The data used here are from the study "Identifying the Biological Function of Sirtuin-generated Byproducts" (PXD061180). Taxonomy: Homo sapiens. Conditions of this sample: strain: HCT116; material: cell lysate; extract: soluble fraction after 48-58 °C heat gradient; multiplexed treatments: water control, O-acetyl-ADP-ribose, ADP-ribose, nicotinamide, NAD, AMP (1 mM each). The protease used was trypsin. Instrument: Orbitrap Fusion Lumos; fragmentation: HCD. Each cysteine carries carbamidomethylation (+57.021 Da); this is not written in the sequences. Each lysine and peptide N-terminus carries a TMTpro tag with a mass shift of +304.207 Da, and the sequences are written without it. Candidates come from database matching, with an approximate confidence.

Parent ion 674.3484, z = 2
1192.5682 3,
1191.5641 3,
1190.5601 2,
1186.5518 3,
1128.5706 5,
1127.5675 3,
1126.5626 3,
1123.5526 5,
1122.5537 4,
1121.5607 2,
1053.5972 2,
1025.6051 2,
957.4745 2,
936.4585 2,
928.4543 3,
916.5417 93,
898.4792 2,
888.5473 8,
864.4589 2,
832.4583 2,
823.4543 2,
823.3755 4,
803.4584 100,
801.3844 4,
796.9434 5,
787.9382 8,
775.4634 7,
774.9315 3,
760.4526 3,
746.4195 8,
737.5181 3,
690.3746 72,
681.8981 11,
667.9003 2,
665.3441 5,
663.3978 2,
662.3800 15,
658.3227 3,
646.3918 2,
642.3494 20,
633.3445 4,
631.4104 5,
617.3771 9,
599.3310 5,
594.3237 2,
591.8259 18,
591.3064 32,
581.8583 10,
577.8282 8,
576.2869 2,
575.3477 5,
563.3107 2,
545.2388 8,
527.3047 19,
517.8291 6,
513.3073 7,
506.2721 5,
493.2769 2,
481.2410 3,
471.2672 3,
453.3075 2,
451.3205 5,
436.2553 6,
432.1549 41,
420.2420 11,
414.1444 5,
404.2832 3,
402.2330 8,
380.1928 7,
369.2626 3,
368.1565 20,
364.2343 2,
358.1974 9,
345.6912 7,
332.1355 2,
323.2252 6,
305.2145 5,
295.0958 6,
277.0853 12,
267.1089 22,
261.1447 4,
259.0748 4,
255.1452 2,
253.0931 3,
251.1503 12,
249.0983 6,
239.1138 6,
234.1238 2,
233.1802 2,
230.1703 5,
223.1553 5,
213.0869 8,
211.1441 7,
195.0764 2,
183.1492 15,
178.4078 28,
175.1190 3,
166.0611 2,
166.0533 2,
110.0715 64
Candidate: DGNVLLHEM(+15.99) (prob. 99%)
Molecular formula: C51[13C]7H95N13[15N]2O19S
Calculated monoisotopic mass: 1346.6825 Da
Backbone bonds with an ion: 7 of 8
Protein's organism: Homo sapiens
Neutral mass: 1346.682 Da
Termini: one end was not made by the enzyme
Assignments: 110.07 H immonium, 166.05 y1+, 223.16 internal LH-CO, 239.11 internal HE-CO, 249.10 internal HE-H2O, 251.15 internal LH, 267.11 internal HE, 277.09 y2-H2O+, 295.10 y2+, 305.21 cleaved tag, 364.23 internal LLH, 368.16 y3-CH4SO+, 380.19 internal LHE, 414.14 y3-H2O+, 420.24 b1+, 432.15 y3+, 481.24 y4-CH4SO+, 493.28 internal LLHE, 527.30 b7++, 545.24 y4+, 563.31 a3+, 591.31 b3+, 591.83 b8++, 594.32 y5-CH4SO+, 642.35 parent-CH4SO++, 658.32 y5+, 662.38 a4+, 665.34 parent-H2O++, 690.37 b4+, 775.46 a5+, 803.46 b5+, 864.46 y8-CH4SO+, 888.55 a6+, 916.54 b6+, 928.45 y8+, 1025.61 a7+, 1053.60 b7+